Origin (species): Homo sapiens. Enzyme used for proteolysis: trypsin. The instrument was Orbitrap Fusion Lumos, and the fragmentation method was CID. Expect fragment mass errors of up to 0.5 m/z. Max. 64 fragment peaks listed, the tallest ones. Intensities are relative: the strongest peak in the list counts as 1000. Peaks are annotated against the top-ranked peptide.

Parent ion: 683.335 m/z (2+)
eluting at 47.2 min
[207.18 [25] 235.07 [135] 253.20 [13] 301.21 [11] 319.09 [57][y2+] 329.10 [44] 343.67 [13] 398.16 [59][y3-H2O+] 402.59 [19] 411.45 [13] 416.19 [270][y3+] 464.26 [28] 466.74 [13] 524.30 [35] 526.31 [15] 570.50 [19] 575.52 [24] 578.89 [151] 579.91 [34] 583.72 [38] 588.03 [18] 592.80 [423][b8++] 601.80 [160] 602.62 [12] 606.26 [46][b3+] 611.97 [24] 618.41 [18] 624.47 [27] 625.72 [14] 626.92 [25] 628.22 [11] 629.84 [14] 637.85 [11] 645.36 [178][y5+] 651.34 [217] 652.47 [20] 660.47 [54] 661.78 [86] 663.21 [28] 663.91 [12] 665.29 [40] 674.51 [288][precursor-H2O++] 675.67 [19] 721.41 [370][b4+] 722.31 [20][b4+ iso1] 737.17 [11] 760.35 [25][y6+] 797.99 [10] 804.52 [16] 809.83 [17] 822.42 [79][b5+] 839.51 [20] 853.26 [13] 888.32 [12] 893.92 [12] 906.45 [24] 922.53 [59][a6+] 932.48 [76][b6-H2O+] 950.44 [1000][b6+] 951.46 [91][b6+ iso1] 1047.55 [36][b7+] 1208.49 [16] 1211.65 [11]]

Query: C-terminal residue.
Tyrosine, written Y.

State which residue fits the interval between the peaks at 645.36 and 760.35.
A residue mass of 115.03, that of aspartate (D), matches the observed gap of 114.99.

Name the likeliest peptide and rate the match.
1. (+229.16)-FTQDTQPHY (high, 99%)

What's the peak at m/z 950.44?
The peak at m/z 950.44 belongs to b6+, i.e. the first 6 residues (FTQDTQ), charge 1+.

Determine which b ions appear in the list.
b3, b4, b5, b6, b7 and b8.